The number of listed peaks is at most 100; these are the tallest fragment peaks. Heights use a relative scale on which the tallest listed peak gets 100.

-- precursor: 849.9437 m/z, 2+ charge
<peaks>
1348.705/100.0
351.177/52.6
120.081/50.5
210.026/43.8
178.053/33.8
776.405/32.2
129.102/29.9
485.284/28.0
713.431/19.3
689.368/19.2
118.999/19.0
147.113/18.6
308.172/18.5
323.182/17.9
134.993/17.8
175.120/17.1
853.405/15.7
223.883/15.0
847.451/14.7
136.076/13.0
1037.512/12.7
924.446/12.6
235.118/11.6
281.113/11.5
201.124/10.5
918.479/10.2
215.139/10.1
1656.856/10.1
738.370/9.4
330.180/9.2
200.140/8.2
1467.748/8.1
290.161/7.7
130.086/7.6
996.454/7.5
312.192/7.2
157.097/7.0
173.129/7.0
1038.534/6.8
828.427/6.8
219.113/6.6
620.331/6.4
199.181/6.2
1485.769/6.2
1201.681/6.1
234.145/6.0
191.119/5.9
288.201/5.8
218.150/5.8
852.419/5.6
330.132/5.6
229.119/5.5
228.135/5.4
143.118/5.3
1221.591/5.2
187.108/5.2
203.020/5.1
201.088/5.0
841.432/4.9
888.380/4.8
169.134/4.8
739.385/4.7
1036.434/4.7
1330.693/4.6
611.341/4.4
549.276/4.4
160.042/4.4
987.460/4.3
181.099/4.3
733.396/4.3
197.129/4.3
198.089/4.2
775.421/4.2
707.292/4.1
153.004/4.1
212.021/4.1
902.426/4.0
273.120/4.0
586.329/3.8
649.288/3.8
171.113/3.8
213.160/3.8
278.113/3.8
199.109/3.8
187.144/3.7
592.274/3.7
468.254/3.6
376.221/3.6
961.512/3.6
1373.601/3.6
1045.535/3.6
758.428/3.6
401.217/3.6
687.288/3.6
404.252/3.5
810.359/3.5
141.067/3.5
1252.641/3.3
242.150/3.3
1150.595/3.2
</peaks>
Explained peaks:
imm(F)	120.08
y1-18	129.10
y1-17	130.09
y1	147.11
y2-18	200.14
y2-17	201.12
y2	218.15
internal PTI	312.19
a3	323.18
b3	351.18
y4	376.22
b5	549.28
internal PTIIAD	611.34
y7	738.37
p-17^2	841.43
y8	853.41
y9	924.45
b9	961.51
y10	1037.51
y11	1150.60
y13-18	1330.69
y13	1348.71
y14-18	1467.75
y14	1485.77
Proposed peptide: [Carbamyl]-GIHPTIIADSFQSAAK (very likely, 85%)
Elemental formula: C75H119N21O24
Intensity explained: 39%
Cleavages seen: 10 of 15
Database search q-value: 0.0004

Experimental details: Species in the dataset: Chlamydomonas reinhardtii and Saccharomyces cerevisiae. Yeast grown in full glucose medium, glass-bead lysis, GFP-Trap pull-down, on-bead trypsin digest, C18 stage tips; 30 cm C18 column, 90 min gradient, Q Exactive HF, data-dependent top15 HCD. The sample: material: cell lysate; medium: full medium with 2% glucose; extract: GFP-Trap co-immunoprecipitation, on-bead tryptic digest. The protein sample was treated with trypsin for digestion. Acquisition instrument: Q Exactive HF. Charge deconvolution was applied to those fragments whose charge was readable.